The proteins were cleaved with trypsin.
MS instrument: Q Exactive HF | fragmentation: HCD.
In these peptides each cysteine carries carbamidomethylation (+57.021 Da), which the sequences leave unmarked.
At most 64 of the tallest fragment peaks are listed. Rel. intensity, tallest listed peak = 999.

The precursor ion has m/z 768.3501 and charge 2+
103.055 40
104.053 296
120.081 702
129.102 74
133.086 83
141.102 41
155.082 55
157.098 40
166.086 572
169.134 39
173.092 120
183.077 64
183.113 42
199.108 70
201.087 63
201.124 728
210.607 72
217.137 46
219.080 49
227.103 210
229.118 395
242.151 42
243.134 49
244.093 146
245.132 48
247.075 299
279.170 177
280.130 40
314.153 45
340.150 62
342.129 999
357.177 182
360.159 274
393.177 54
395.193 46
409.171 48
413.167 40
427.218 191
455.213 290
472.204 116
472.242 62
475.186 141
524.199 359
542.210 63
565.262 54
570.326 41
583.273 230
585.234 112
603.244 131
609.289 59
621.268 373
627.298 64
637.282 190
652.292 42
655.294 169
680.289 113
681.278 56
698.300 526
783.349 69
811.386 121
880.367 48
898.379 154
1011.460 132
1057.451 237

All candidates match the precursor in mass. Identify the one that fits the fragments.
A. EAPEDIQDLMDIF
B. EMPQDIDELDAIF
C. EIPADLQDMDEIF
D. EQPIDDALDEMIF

The answer is A. A count of matched b and y ions gives 8 for A, 2 for B, 3 for C and 4 for D.

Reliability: high, 99%
Peak assignments: y(1) (166.086), y(2) (279.170), b(2) (201.087), b(5) (542.210), b(6) (655.294), b(7) (783.349), b(8) (898.379), b(9) (1011.460), b(2)-H2O (183.077), b(3)-H2O (280.130), b(4)-H2O (409.171), b(5)-H2O (524.199), b(6)-H2O (637.282), b(8)-H2O (880.367), a(2) (173.092), a(6) (627.298), int PED (342.129), int DIQ (357.177), int DLM (360.159), int APED (413.167), int PEDI (455.213), int DIQD (472.204), int DLMD (475.186), int PEDIQ (583.273), int PEDIQD (698.300), imm M (104.053), imm F (120.081)